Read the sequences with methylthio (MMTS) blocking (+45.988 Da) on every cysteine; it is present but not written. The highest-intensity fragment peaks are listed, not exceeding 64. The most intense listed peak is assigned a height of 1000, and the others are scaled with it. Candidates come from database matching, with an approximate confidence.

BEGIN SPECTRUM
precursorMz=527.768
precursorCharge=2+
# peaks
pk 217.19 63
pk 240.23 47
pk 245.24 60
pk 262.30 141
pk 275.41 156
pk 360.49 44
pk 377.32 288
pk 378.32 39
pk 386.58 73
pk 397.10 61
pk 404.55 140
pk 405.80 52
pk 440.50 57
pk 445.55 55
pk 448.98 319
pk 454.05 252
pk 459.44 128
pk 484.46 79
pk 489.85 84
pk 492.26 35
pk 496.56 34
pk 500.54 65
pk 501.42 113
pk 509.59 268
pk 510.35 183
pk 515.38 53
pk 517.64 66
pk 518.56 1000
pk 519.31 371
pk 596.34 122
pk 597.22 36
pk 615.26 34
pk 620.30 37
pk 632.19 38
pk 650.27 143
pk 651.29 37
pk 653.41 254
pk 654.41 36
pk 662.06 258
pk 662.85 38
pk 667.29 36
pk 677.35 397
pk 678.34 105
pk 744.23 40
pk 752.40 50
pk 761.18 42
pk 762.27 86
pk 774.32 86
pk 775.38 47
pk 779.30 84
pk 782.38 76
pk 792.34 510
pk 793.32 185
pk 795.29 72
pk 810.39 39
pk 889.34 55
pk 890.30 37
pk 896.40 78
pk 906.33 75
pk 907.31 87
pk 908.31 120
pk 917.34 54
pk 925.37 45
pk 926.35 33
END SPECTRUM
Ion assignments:
ion	m/z
prec-18^2	518.56
y8^2	448.98
y6	653.41
b7-17	650.27
y4	459.44
b6 or y5	596.34
b9	908.31
y8	896.40
y7	782.38
b8	795.29
a3	245.24
b7-17+i	651.29
y6+i	654.41
b7	667.29
Putative peptide: SANEGHAQLK [99%]
Backbone bonds with an ion: 7 of 9
Measured neutral mass: 1053.521 Da
Residues the ladder does not order: S1-A2, G5-H6

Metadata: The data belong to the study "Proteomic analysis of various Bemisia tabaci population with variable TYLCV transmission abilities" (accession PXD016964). The sample originates from Bemisia tabaci. Conditions of this sample: material: whole adult insects; medium: cotton seedlings. Proteins were digested with trypsin. Acquired on LTQ Orbitrap Velos. Fragment tolerance: 0.5 m/z.